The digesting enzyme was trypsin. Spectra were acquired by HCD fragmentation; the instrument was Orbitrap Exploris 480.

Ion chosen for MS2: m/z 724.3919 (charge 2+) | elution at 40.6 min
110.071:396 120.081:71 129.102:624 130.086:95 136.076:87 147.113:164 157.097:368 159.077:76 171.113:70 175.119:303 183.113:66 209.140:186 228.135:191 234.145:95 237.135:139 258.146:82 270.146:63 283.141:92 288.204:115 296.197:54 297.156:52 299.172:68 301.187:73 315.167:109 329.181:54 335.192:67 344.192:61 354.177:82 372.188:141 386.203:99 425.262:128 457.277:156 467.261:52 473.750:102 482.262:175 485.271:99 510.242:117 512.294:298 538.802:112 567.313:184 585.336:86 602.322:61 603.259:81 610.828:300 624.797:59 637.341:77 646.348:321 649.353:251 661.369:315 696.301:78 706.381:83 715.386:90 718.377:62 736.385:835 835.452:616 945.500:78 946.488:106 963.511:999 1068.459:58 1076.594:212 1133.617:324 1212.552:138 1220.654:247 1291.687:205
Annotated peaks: y1 at 175.119 | y2 at 288.204 | y3 at 425.262 | y4 at 512.294 | y5 at 649.353 | y6 at 736.385 | y7 at 835.452 | y8 at 963.511 | y8(2+) at 482.262 | y9 at 1076.594 | y9(2+) at 538.802 | y10 at 1133.617 | y10(2+) at 567.313 | y11 at 1220.654 | y11(2+) at 610.828 | y12 at 1291.687 | y12(2+) at 646.348 | b2 at 157.097 | b3 at 228.135 | b4 at 315.167 | b5 at 372.188 | b6 at 485.271 | b13(2+) at 637.341 | y6-H2O at 718.377 | y8-H2O at 945.500 | y8-NH3 at 946.488 | y8-NH3(2+) at 473.750 | b4-H2O at 297.156 | b5-H2O at 354.177 | b6-H2O at 467.261 | a2 at 129.102 | a5 at 344.192 | a6 at 457.277 | p-H2O(2+) at 715.386 | internal AS at 159.077 | internal VA at 171.113 | internal VAS at 258.146 | internal GIQ at 299.172 | internal ASGI at 329.181 | internal SGIQ at 386.203 | immonium H at 110.071
Assignment: GVASGIQVSHSHIR, confident, 99%
Precursor mass error: +0.1 ppm | Order taken from the database: G1-V2